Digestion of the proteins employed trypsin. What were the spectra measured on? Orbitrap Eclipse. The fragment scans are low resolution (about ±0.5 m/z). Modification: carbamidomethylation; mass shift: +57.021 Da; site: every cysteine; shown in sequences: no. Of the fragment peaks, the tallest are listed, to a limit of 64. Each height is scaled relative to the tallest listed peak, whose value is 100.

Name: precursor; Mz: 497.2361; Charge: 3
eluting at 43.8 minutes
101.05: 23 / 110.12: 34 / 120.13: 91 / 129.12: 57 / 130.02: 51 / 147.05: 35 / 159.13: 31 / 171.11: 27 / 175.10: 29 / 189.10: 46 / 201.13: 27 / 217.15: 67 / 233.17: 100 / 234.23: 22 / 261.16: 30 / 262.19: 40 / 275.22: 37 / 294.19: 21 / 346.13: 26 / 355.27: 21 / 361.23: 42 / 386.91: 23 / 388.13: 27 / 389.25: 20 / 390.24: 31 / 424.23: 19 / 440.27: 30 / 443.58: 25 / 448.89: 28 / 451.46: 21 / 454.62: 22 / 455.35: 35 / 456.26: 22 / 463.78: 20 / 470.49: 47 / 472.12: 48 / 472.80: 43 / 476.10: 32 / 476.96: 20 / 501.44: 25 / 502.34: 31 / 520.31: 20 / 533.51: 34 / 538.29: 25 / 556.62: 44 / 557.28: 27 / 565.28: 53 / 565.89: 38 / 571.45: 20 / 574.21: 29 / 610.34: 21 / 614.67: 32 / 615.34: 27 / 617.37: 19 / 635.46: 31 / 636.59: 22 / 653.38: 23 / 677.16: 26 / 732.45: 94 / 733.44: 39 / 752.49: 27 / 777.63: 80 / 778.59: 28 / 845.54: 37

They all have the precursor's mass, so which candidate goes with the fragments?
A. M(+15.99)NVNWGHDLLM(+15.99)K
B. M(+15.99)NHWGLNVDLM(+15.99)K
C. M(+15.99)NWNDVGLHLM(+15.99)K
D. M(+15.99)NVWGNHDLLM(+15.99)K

M(+15.99)NVWGNHDLLM(+15.99)K, option D.

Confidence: 0.99
Fragment annotation:
immonium H	110.12
a1	120.13
y1-H2O	129.12
y1	147.05
immonium W	159.13
b2	262.19
y2	294.19
b3	361.23
y6²⁺	386.91
y8²⁺	472.12
y4-H2O	502.34
y4	520.31
y9²⁺	565.28
y5-H2O	617.37
y5	635.46